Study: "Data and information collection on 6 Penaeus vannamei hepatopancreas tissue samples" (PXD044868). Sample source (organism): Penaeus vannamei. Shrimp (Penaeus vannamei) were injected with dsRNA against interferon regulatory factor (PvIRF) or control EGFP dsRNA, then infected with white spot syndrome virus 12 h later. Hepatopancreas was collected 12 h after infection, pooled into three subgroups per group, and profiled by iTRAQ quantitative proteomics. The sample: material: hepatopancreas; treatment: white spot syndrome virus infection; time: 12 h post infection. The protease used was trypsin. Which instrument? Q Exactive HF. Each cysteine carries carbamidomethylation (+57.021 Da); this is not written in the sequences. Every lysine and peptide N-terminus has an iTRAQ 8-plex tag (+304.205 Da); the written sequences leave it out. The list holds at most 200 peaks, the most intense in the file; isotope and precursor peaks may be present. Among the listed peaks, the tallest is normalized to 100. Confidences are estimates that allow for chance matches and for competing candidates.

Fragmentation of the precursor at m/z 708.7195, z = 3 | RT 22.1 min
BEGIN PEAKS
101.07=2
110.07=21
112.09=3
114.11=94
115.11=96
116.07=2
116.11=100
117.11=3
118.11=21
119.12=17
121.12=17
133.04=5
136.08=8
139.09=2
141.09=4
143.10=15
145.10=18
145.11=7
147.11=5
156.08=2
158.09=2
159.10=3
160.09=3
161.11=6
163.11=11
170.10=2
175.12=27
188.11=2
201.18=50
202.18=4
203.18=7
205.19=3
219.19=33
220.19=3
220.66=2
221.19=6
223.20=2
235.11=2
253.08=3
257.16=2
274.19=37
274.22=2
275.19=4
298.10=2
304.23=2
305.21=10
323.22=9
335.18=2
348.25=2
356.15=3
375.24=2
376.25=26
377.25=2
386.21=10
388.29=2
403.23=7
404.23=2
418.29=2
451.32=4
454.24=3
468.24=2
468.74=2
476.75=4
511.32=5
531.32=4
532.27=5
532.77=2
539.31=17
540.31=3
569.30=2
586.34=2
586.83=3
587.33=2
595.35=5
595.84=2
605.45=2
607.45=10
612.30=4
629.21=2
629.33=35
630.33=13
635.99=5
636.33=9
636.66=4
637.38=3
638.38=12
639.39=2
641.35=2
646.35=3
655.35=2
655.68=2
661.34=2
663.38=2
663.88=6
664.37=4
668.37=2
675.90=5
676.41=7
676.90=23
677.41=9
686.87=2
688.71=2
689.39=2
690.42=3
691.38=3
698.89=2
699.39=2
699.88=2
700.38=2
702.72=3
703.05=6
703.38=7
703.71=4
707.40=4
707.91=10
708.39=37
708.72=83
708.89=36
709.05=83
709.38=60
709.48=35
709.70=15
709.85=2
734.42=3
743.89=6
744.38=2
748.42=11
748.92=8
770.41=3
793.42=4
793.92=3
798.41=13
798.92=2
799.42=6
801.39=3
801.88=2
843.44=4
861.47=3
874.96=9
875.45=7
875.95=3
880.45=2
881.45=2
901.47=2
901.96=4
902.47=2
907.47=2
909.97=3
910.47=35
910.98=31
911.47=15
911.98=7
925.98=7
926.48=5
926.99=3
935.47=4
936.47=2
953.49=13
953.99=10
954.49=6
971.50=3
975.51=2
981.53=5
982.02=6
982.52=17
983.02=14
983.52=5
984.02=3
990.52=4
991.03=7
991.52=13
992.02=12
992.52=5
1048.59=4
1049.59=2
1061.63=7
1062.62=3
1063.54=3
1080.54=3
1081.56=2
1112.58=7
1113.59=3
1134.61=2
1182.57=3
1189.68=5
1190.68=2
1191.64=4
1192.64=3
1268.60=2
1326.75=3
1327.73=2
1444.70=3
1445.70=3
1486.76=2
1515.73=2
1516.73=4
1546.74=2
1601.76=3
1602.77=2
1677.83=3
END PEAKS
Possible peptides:
1. AYVCHQKPEEVR (very strong, 99%)
PTMs: only the fixed ones
Calculated monoisotopic mass: 2123.1407 Da
Share of listed intensity explained: 55%
Cleavages seen: 11 of 11
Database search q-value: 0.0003
From protein: glutamine--tRNA ligase (C7M84_002132, A0A3R7MCN6)
Organism: Penaeus vannamei
Observed mass: 2123.137 Da
Order not fixed by the main ion series: none
Identified fragments:
- imm(Q), 101.07
- imm(H), 110.07
- imm(R-NH3), 112.09
- reporter, 114.11
- reporter, 115.11
- reporter, 116.11
- reporter, 117.11
- reporter, 118.11
- reporter, 119.12
- reporter, 121.12
- imm(C(cam)), 133.04
- imm(Y), 136.08
- y1-NH3, 158.09
- y1, 175.12
- y2-NH3, 257.16
- y2, 274.19
- y2 iso1, 275.19
- a1, 348.25
- int PEE, 356.15
- b1, 376.25
- b1 iso1, 377.25
- y3, 403.23
- y3 iso1, 404.23
- b5(2+), 468.24
- b5(2+) iso1, 468.74
- a2, 511.32
- y6(2+), 531.32
- y4, 532.27
- b2, 539.31
- b2 iso1, 540.31
- y7-H2O(2+), 586.34
- y7-NH3(2+), 586.83
- y7-NH3(2+) iso1, 587.33
- y7(2+), 595.35
- y7(2+) iso1, 595.84
- y5-NH3, 612.30
- y5, 629.33
- y5 iso1, 630.33
- b3, 638.38
- b3 iso1, 639.39
- y8(2+), 663.88
- y8(2+) iso1, 664.37
- p-H2O(3+), 702.72
- p-NH3(3+), 703.05
- p(3+), 708.72
- p(3+) iso1, 709.05
- p(3+) iso2, 709.38
- y9(2+), 743.89
- b7(2+), 748.42
- b7(2+) iso1, 748.92
- a4, 770.41
- y10(2+), 793.42
- y10(2+) iso1, 793.92
- b4, 798.41
- b4 iso1, 799.42
- b9(2+), 861.47
- y11(2+), 874.96
- y11(2+) iso1, 875.45
- y11(2+) iso2, 875.95
- a5, 907.47
- b10(2+), 925.98
- b10(2+) iso1, 926.48
- b10(2+) iso2, 926.99
- b5, 935.47
- b11(2+), 975.51
- y6, 1061.63
- b6, 1063.54
- y7, 1189.68
- y7 iso1, 1190.68
- y8, 1326.75
- y9, 1486.76